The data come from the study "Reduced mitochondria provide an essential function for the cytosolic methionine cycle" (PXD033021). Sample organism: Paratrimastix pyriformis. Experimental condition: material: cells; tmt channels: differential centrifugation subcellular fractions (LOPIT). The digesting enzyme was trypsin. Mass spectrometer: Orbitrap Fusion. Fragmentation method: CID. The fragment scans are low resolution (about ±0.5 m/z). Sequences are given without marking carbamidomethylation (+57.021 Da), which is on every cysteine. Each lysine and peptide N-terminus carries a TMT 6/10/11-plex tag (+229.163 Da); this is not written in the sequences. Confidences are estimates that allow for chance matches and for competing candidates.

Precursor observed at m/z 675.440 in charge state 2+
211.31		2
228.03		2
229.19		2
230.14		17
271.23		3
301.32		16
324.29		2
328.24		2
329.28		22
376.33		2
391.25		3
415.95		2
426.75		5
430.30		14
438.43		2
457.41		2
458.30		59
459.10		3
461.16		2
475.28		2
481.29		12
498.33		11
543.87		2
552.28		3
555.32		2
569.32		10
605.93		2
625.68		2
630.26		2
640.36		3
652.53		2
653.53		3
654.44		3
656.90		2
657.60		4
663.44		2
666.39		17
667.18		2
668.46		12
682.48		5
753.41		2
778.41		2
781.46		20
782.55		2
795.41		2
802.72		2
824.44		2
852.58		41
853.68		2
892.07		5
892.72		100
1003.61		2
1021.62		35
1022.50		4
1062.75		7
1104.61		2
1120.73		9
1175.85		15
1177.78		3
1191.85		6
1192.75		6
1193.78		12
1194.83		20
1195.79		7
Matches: {"VEPLLAPLLR": 0.99}
Share of listed intensity explained: 74%; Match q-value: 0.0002; From protein: Hect e3 ubiquitin (PAPYR_5611, A0ABQ8UHC6); Protein positions: 404-413; Observed mass: 1348.865 Da; Order not shown by the fragments: P7-L8
What each peak is:
y8	892.72
b2	458.30
b6	852.58
y9	1021.62
b1	329.28
b5	781.46
precursor-18^2	666.39
a1	301.32
b9	1175.85
a2	430.30
y4-17	481.29
b4	668.46
y4	498.33
y5	569.32
b8	1062.75
y6	682.48
y9+i	1022.50
b2+i	459.10
y2-17	271.23
a4	640.36
y5-17	552.28
y9-18	1003.61
b6+i	853.68
b3	555.32
b5+i	782.55